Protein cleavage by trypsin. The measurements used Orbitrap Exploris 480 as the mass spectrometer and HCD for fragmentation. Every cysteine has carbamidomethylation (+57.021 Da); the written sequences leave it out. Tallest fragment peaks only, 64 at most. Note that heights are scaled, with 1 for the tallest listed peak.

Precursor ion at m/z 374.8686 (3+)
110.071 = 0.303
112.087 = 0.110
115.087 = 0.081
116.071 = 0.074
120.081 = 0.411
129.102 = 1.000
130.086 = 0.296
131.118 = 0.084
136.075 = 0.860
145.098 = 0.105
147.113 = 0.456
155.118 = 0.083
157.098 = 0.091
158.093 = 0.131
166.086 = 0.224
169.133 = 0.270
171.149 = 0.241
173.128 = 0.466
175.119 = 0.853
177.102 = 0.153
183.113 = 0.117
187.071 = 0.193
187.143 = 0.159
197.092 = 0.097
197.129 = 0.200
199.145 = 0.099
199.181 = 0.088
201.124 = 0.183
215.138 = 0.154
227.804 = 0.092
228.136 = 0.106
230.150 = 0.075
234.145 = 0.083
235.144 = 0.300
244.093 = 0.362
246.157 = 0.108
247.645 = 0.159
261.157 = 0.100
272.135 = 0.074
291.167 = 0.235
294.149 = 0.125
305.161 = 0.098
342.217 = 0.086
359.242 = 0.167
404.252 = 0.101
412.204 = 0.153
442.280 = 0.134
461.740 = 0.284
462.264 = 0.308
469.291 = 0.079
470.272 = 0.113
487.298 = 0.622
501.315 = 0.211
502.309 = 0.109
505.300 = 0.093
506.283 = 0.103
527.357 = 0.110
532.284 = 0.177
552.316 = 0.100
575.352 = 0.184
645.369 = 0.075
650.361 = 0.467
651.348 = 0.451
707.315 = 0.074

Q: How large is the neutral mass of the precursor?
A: 1121.584 Da, where the mass equals 3 times (m/z − 1.00728).

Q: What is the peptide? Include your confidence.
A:
  TVVVDDYRR [98%]

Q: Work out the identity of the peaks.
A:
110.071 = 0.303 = ?
112.087 = 0.110 = R-NH3 immonium
115.087 = 0.081 = ?
116.071 = 0.074 = ?
120.081 = 0.411 = ?
129.102 = 1.000 = ?
130.086 = 0.296 = ?
131.118 = 0.084 = ?
136.075 = 0.860 = Y immonium
145.098 = 0.105 = ?
147.113 = 0.456 = ?
155.118 = 0.083 = ?
157.098 = 0.091 = ?
158.093 = 0.131 = y1-NH3
166.086 = 0.224 = ?
169.133 = 0.270 = ?
171.149 = 0.241 = ?
173.128 = 0.466 = a2
175.119 = 0.853 = y1
177.102 = 0.153 = ?
183.113 = 0.117 = b2-H2O
187.071 = 0.193 = ?
187.143 = 0.159 = ?
197.092 = 0.097 = ?
197.129 = 0.200 = ?
199.145 = 0.099 = ?
199.181 = 0.088 = ?
201.124 = 0.183 = b2
215.138 = 0.154 = ?
227.804 = 0.092 = ?
228.136 = 0.106 = ?
230.150 = 0.075 = ?
234.145 = 0.083 = ?
235.144 = 0.300 = ?
244.093 = 0.362 = ?
246.157 = 0.108 = ?
247.645 = 0.159 = y3(2+)
261.157 = 0.100 = ?
272.135 = 0.074 = ?
291.167 = 0.235 = ?
294.149 = 0.125 = ?
305.161 = 0.098 = y4(2+)
342.217 = 0.086 = ?
359.242 = 0.167 = ?
404.252 = 0.101 = ?
412.204 = 0.153 = y6(2+)
442.280 = 0.134 = ?
461.740 = 0.284 = y7(2+)
462.264 = 0.308 = ?
469.291 = 0.079 = ?
470.272 = 0.113 = ?
487.298 = 0.622 = ?
501.315 = 0.211 = ?
502.309 = 0.109 = ?
505.300 = 0.093 = ?
506.283 = 0.103 = ?
527.357 = 0.110 = ?
532.284 = 0.177 = ?
552.316 = 0.100 = ?
575.352 = 0.184 = ?
645.369 = 0.075 = ?
650.361 = 0.467 = ?
651.348 = 0.451 = ?
707.315 = 0.074 = y5-NH3

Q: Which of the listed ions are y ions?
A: y1, y3, y4, y6 and y7.

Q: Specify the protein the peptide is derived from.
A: WD repeat-containing protein 55 (Wdr55, Q9CX97), residues 330 to 338.

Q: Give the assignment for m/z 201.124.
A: Ion b2 is the peak at m/z 201.124: the first 2 residues (TV), charge 1+.